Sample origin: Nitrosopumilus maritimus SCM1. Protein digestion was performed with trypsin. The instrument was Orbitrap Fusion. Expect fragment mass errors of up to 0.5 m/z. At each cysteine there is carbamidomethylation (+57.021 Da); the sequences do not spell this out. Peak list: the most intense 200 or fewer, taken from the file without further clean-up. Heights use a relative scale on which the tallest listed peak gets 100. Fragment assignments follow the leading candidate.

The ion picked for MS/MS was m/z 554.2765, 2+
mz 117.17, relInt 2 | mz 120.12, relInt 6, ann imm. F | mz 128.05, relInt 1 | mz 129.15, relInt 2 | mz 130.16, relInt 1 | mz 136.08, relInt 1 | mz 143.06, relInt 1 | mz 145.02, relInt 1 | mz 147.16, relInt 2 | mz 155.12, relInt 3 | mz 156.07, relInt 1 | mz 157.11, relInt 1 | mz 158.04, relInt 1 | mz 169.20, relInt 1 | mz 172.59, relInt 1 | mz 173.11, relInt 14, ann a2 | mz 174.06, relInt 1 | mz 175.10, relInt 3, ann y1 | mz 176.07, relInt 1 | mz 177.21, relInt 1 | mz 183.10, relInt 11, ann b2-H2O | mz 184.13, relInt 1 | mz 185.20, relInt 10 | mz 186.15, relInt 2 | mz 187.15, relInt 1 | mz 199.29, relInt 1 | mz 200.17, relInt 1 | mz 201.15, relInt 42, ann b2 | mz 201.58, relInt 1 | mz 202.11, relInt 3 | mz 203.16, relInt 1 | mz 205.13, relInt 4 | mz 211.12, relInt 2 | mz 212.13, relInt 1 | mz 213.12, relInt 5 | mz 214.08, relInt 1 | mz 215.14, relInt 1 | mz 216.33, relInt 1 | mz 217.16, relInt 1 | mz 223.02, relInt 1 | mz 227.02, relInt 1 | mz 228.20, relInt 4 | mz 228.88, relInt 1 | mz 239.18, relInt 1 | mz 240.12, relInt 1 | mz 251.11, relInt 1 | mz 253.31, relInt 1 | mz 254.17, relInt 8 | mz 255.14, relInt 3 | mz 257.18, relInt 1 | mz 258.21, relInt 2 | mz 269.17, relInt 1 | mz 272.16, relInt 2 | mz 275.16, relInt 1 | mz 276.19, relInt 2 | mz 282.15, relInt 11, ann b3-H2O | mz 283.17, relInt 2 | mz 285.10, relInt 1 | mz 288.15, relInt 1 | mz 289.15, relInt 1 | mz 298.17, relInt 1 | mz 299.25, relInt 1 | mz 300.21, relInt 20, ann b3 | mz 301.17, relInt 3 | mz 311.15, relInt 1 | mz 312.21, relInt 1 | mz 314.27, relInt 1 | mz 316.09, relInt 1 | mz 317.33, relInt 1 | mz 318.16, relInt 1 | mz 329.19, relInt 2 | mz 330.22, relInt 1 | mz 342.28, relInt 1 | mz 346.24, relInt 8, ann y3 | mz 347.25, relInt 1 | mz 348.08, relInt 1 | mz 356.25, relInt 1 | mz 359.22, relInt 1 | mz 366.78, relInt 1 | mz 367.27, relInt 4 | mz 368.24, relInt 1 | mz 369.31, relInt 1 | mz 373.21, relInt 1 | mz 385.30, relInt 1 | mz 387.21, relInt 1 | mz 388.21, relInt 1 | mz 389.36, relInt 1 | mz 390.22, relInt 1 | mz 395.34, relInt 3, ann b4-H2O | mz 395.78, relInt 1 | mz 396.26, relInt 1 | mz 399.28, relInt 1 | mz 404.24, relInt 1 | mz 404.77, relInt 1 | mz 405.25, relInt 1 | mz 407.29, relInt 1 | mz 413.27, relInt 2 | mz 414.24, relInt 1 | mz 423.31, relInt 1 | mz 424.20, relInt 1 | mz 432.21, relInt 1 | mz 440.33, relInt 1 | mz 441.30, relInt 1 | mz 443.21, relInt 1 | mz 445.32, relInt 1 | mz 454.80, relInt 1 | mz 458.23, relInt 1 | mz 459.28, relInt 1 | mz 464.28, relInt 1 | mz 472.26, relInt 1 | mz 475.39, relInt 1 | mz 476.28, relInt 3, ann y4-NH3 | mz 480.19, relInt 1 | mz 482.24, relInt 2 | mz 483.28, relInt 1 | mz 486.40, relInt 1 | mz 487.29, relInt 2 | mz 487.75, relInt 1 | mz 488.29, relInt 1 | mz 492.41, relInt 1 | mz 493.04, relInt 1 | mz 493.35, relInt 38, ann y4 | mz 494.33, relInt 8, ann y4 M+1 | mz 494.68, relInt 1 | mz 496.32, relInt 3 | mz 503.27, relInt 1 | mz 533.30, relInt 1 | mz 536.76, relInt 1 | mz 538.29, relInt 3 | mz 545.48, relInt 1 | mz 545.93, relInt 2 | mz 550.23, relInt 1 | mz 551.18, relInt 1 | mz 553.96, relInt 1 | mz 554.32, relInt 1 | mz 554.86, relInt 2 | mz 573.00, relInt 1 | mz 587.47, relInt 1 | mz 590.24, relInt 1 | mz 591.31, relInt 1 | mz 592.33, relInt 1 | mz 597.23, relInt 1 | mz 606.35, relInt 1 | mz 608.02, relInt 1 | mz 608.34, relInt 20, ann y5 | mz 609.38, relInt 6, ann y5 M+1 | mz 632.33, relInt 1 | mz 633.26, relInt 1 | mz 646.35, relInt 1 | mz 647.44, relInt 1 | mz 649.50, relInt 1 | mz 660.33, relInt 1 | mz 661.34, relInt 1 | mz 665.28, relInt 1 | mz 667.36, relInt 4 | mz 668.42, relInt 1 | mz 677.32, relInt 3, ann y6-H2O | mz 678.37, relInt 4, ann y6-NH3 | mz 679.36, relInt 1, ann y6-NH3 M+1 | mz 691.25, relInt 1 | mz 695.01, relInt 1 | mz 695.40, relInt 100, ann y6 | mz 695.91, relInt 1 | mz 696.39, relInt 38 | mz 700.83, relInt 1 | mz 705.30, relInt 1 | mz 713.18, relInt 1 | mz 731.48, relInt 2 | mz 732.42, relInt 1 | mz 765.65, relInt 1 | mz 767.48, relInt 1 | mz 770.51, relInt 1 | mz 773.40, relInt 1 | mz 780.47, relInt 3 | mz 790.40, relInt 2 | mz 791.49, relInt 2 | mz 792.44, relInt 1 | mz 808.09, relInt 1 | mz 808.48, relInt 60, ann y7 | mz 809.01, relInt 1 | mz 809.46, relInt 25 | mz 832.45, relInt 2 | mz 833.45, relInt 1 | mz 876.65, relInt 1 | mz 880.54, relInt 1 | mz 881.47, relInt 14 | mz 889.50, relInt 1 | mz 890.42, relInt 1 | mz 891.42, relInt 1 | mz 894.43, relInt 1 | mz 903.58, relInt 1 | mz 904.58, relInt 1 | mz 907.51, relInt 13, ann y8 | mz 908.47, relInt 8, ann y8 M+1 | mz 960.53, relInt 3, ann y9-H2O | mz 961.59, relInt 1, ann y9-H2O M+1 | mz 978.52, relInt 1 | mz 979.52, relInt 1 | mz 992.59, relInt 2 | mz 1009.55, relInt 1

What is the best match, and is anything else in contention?
- EAVISDFGNR | very strong, 99%

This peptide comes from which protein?
Serine hydroxymethyltransferase (glyA, A9A3Y9), residues 43 to 52.